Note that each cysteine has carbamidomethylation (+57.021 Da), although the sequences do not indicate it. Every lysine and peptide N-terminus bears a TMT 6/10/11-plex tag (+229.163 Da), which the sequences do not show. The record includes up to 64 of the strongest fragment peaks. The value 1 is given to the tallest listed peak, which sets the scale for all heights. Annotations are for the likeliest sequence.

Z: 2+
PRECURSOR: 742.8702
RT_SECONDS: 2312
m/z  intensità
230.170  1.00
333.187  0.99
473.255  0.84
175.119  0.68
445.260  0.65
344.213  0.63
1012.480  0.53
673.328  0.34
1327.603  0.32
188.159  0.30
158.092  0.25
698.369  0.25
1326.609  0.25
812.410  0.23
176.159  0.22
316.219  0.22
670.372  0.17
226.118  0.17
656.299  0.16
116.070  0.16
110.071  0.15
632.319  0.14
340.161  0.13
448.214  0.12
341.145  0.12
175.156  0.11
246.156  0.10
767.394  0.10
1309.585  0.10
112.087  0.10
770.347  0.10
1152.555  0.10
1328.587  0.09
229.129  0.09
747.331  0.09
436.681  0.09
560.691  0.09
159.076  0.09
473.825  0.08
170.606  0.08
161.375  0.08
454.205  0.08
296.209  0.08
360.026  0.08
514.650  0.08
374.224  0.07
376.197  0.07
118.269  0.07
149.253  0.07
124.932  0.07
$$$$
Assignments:
- y1, 175.119
- y2, 246.156
- y3, 333.187
- y4, 448.214
- y7, 673.328
- y10, 1012.480
- b1, 344.213
- b2, 473.255
- b4, 698.369
- b5, 812.410
- b9, 1152.555
- y1-NH3, 158.092
- y2-NH3, 229.129
- y7-NH3, 656.299
- y8-NH3, 770.347
- a1, 316.219
- a2, 445.260
- a4, 670.372
- int(SA), 159.076
- int(PQ), 226.118
- int(PQN), 340.161
- int(PGAN[+0.9840]), 341.145
- R-NH3 immonium, 112.087
- cleaved tag, 230.170
Matches:
* NEPQNPGAN[+0.9840]SAR: almost certain
PTMs: deamidation on N9; Formula: C57[13C]4H98N19[15N]O23; Calculated monoisotopic mass: 1483.7218 Da; Bond coverage: 8 of 11; Protein: Ras-related protein Rab-5A (RAB5A, P20339); Position in protein: 184-195; Precursor neutral mass: 1483.726 Da

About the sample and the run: Material from Homo sapiens was analysed. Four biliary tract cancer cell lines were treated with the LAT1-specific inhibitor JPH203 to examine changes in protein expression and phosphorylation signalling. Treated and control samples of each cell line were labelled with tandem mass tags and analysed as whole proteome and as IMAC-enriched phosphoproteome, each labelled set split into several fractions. Recorded for this sample: strain: KKU-213; material: biliary tract cancer cells; extract: whole proteome. The sample was digested using trypsin. Mass spectrometer used: Q Exactive.